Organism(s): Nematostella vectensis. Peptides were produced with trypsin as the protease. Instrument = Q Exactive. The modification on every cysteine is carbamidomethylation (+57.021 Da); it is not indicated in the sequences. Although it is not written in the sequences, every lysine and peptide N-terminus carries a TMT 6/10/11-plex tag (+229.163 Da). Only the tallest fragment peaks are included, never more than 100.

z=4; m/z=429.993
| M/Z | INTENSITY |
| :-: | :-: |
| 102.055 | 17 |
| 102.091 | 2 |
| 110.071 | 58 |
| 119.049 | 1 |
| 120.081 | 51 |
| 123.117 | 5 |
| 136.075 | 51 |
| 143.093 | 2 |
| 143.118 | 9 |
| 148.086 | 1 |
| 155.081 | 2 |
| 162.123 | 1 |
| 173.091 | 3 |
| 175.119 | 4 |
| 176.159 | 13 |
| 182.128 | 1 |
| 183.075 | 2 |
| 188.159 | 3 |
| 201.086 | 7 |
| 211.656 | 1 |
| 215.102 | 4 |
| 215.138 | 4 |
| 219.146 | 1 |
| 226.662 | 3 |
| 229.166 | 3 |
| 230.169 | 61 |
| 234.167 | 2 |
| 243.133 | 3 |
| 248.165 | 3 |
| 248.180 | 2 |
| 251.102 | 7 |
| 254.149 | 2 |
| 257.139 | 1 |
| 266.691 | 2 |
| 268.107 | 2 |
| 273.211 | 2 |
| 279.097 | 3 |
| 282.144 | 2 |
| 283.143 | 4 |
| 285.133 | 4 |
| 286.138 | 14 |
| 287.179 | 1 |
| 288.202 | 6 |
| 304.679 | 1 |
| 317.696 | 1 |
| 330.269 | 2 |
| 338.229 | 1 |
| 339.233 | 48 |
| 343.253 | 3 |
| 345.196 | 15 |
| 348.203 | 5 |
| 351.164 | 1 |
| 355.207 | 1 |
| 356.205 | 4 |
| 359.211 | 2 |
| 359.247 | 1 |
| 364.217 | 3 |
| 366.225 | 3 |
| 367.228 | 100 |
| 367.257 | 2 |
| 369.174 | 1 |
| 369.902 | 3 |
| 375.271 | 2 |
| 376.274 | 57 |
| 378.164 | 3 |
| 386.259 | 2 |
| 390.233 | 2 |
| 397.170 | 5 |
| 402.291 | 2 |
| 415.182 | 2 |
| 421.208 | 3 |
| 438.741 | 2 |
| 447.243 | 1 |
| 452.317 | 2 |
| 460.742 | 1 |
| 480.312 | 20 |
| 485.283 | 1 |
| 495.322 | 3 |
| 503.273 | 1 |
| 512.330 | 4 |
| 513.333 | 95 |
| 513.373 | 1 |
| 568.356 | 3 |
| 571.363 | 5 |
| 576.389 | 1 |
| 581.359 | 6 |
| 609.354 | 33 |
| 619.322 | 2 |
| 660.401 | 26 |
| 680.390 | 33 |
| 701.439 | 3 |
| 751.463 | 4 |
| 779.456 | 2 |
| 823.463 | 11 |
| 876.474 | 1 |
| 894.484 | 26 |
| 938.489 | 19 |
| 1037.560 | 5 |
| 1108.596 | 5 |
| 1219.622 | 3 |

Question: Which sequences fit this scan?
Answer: HLEAVDYFHK (0.99)

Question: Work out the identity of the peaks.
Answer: 102.055: imm. E | 110.071: imm. H | 120.081: imm. F | 136.075: imm. Y | 173.091: EA-CO internal | 183.075: EA-H2O internal | 201.086: EA internal | 215.102: VD internal | 215.138: LE-CO internal | 230.169: tag ion | 243.133: LE internal | 251.102: DY-CO internal | 257.139: FH-CO internal | 279.097: DY internal | 285.133: FH internal | 286.138: AVD internal | 339.233: a1 | 359.247: y1-NH3 | 367.228: b1 | 376.274: y1 | 378.164: VDY internal | 390.233: b5++ | 415.182: EAVD internal | 438.741: b6-H2O++ | 452.317: a2 | 460.742: y5-H2O++ | 480.312: b2 | 495.322: y2-H2O | 513.333: y2 | 581.359: a3 | 609.354: b3 | 619.322: y8++ | 660.401: y3 | 680.390: b4 | 751.463: a5 | 779.456: b5 | 823.463: y4 | 876.474: b6-H2O | 894.484: b6 | 938.489: y5 | 1037.560: y6 | 1108.596: y7 | 1219.622: y8-H2O